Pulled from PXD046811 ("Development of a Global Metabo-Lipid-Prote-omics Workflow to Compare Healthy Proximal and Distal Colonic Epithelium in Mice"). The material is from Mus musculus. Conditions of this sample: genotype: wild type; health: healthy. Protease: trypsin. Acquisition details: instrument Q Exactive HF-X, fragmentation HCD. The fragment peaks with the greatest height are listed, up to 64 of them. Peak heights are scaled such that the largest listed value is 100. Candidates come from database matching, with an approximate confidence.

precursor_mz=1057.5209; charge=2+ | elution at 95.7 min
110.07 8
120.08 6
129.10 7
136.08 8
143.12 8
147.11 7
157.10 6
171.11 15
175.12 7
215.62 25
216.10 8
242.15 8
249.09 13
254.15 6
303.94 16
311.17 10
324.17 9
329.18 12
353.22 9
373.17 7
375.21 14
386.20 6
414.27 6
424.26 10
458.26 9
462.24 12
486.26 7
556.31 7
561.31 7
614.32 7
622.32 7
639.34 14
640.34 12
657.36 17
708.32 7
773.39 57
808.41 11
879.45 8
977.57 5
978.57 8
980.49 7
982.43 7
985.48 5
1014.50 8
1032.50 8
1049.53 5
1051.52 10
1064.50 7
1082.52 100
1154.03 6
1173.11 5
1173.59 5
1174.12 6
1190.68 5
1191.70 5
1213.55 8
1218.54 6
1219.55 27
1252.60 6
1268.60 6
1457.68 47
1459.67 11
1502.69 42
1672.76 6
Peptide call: AVASLNTPFMPPDPDVSPMK
Chance of being right: 99%
Modified residues: none
Elemental formula: C94H148N22O29S2
Calculated monoisotopic mass: 2113.0224 Da
Explained intensity: 54%
Source protein: Bifunctional epoxide hydrolase 2 (Ephx2, P34914)
Neutral mass: 2113.027 Da
Residues whose order the peaks leave open: A1-V2, P8-F9, P12-D13, P14-D15, P18-M19
Peak labels: 147.11 (y1) | 375.21 (y3) | 462.24 (y4) | 561.31 (y5) | 773.39 (y7) | 985.48 (y9) | 1082.52 (y10) | 1213.55 (y11) | 1457.68 (y13) | 1672.76 (y15) | 171.11 (b2) | 242.15 (b3) | 329.18 (b4) | 556.31 (b6) | 657.36 (b7) | 129.10 (y1-H2O) | 1064.50 (y10-H2O) | 311.17 (b4-H2O) | 424.26 (b5-H2O) | 639.34 (b7-H2O) | 640.34 (b7-NH3) | 1014.50 (b10-H2O) | 143.12 (a2) | 216.10 (int NT) | 386.20 (int ASLN) | 120.08 (F immonium)